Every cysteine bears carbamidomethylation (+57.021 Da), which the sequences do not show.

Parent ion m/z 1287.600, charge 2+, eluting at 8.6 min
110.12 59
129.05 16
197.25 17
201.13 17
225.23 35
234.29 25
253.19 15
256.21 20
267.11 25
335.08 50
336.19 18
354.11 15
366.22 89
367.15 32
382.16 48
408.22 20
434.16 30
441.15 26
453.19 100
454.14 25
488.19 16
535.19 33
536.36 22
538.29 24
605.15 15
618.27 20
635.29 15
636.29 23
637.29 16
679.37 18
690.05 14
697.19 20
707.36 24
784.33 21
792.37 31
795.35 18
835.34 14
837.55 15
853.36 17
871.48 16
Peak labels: 234.29: y(2) | 335.08: y(3) | 434.16: y(4) | 535.19: y(5) | 636.29: y(6) | 707.36: y(7) | 366.22: b(3) | 453.19: b(4) | 697.19: b(6) | 784.33: b(7) | 871.48: b(8) | 129.05: y(1)-18 | 618.27: y(6)-18 | 679.37: b(6)-18 | 853.36: b(8)-18 | 201.13: a(2) | 110.12: immonium H | 367.15: b(3) M+1 | 454.14: b(4) M+1
Suggested sequence: VEHSPFSSFASQASGSSSSATTVTSK
Est. probability: 0.90
Elemental formula: C108H168N30O43
Bond coverage: 11 of 25
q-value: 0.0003
Neutral mass: 2573.185 Da
Stretches of unproven order: V1-H3, P5-F6, F9-S19, S25-K26

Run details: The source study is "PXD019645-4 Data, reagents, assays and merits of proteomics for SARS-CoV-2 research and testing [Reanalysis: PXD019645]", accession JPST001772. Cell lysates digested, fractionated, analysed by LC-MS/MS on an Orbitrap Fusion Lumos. Digestion enzyme: trypsin. Mass spectrometer: Orbitrap Fusion Lumos. Low-resolution MS/MS; allow 0.5 m/z on fragment masses.